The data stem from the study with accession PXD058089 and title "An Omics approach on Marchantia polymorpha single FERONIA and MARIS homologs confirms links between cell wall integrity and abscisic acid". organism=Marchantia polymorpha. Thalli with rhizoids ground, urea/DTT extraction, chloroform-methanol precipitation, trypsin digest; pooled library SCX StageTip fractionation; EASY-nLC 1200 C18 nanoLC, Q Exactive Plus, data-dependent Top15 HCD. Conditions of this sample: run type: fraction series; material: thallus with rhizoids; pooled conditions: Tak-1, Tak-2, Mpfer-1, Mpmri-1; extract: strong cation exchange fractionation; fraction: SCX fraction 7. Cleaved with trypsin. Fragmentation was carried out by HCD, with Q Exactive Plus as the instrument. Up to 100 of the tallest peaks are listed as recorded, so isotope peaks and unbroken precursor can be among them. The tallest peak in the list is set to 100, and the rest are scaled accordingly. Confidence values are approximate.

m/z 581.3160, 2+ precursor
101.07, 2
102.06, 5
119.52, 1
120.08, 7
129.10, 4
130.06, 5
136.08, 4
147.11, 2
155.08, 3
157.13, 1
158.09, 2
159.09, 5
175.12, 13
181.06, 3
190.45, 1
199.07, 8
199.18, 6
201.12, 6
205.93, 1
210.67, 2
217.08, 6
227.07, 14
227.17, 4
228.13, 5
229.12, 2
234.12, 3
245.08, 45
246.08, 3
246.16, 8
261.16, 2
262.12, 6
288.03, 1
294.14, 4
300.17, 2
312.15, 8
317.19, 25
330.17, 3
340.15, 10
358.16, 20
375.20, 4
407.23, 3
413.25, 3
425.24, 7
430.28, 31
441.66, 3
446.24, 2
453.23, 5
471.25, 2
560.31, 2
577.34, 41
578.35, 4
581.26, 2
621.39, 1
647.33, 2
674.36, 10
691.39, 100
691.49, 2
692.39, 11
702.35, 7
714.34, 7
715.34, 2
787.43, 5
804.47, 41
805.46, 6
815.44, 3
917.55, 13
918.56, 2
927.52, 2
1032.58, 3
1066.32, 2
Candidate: EDLLNFLAAR, near certain
Formula: C52H84N14O16
Mass error: -1.3 ppm
Matched intensity: 82%
Backbone bonds with an ion: 9 of 9
Order not fixed by the main ion series: none
Peaks accounted for: 175.12 y1; 246.16 y2; 317.19 y3; 430.28 y4; 577.34 y5; 691.39 y6; 804.47 y7; 917.55 y8; 1032.58 y9; 245.08 b2; 358.16 b3; 158.09 y1-NH3; 300.17 y3-NH3; 413.25 y4-NH3; 674.36 y6-NH3; 227.07 b2-H2O; 340.15 b3-H2O; 453.23 b4-H2O; 714.34 b6-H2O; 102.06 a1; 217.08 a2; 330.17 a3; 199.18 int. LL-CO; 201.12 int. DL-CO; 227.17 int. LL; 228.13 int. LN; 229.12 int. DL; 234.12 int. NF-CO; 261.16 int. FL; 262.12 int. NF; 375.20 int. LNF; 446.24 int. NFLA; 120.08 F immonium; 246.08 b2 iso1; 578.35 y5 iso1; 692.39 y6 iso1